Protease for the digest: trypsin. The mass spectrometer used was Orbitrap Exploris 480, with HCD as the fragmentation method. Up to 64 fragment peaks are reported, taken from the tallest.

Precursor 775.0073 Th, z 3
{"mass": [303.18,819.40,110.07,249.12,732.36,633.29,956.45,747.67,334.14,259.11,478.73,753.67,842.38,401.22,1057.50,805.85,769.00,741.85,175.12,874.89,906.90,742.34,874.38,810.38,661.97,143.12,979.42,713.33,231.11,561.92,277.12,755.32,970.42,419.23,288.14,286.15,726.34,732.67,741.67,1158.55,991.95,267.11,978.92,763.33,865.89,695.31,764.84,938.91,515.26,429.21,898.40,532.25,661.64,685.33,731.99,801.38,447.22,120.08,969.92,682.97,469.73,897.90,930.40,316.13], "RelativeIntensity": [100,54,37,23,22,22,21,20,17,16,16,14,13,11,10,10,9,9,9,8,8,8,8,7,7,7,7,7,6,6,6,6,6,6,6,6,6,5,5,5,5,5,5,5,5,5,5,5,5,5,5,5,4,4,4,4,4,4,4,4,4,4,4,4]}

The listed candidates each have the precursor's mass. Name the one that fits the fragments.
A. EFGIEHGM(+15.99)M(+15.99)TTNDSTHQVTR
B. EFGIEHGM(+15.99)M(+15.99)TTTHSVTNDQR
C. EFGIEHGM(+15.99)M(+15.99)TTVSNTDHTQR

B; EFGIEHGM(+15.99)M(+15.99)TTTHSVTNDQR. Ion matches (b and y): 10 for A, 17 for B and 11 for C.

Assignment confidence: confident
Peaks accounted for:
- 110.07: H immonium
- 120.08: F immonium
- 175.12: y1
- 249.12: a2
- 259.11: b2-H2O
- 267.11: int(EH)
- 277.12: b2
- 286.15: y2-NH3
- 303.18: y2
- 316.13: b3-H2O
- 334.14: b3
- 419.23: a4
- 429.21: b4-H2O
- 447.22: b4
- 469.73: y8-H2O++
- 478.73: y8++
- 532.25: y4
- 633.29: y5
- 682.97: y18+++
- 685.33: a6
- 695.31: b6-H2O
- 713.33: b6
- 731.99: y19+++
- 732.36: y6
- 753.67: p-CH4SO+++
- 769.00: p-H2O+++
- 801.38: y7-H2O
- 805.85: y14++
- 819.40: y7
- 842.38: y15-CH4SO++
- 874.38: y15++
- 906.90: y16-CH4SO++
- 938.91: y16++
- 956.45: y8
- 1057.50: y9
- 1158.55: y10